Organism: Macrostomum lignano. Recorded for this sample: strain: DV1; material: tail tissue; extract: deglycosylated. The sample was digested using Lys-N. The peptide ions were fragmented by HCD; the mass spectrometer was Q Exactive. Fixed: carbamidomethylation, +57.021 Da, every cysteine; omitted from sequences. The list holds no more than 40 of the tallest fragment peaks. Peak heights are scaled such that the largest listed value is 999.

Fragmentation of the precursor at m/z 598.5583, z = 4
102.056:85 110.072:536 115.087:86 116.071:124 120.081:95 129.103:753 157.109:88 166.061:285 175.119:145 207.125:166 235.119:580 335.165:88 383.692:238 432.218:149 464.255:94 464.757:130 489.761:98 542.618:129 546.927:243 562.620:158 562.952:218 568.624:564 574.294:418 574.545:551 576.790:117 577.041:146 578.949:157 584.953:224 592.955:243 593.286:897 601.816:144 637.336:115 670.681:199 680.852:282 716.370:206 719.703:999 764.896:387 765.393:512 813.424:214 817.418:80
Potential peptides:
- PHFNRNPPASAAASRGPATSRAAS (prob. 90%)
Precursor mass error: +3.7 ppm
Share of listed intensity explained: 50%
Cleavages seen: 10 of 23
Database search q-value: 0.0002
Neutral mass: 2390.204 Da
Fragment assignments: 719.703 (y22³⁺) | 235.119 (b2) | 110.072 (imm H) | 765.393 (y23³⁺) | 574.294 (y6-H2O) | 764.896 (y17²⁺) | 680.852 (y15²⁺) | 383.692 (b6²⁺) | 813.424 (y18²⁺) | 716.370 (y16²⁺) | 670.681 (y21³⁺) | 207.125 (a2) | 432.218 (b7²⁺) | 601.816 (y13²⁺) | 542.618 (y18³⁺) | 637.336 (y14²⁺) | 120.081 (imm F) | 817.418 (y9)